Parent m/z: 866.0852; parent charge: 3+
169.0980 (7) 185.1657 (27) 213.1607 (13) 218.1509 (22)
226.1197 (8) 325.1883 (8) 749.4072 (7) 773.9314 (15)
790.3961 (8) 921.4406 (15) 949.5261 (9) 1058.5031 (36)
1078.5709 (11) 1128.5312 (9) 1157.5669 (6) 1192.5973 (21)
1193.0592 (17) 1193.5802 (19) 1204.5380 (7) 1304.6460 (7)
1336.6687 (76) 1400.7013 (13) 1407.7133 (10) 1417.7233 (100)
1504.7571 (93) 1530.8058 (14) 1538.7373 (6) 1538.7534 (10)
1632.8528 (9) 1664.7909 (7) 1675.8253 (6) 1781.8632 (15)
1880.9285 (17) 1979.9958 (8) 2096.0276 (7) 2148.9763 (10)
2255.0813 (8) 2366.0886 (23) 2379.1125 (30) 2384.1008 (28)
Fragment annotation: 218.15: y2 +AK; 790.40: y7; 921.44: y8 +M; 1157.57: y10 +VH; 1304.65: y11 +F; 1538.74: y13 +YA; 1781.86: y15 +KD; 1880.93: y16 +V; 1980.00: y17 +V; 2384.10: y20 +EC(cam)D; 213.16: b2 +VI; 1538.75: b13; 1675.83: b14 +H; 2379.11: b20; 2366.09: y20-H2O; 185.17: a2
Likeliest peptide: VIEC(cam)DVVKDYAFVHMEKEADAK [99%]
Modified residues: carbamidomethylation on C4
Chemical formula: C114H178N28O37S2
Theoretical neutral mass: 2595.2349 Da
Error: -0.4 ppm
Share of listed intensity explained: 32%
Bond coverage: 11 of 21
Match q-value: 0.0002
Protein match: RNA-binding protein 14 (RBM14, Q96PK6)
Measured neutral mass: 2595.234 Da
Residues whose order the peaks leave open: V1-I2, E3-D5, K8-D9, Y10-A11, E16-D20, A21-K22

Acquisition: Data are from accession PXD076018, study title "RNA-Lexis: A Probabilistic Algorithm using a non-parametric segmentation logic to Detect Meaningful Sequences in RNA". The sample was obtained from Homo sapiens. Protease used: trypsin. MS instrument: Orbitrap Exploris 480. Fragments with a clear isotope pattern were recalculated as singly charged ions.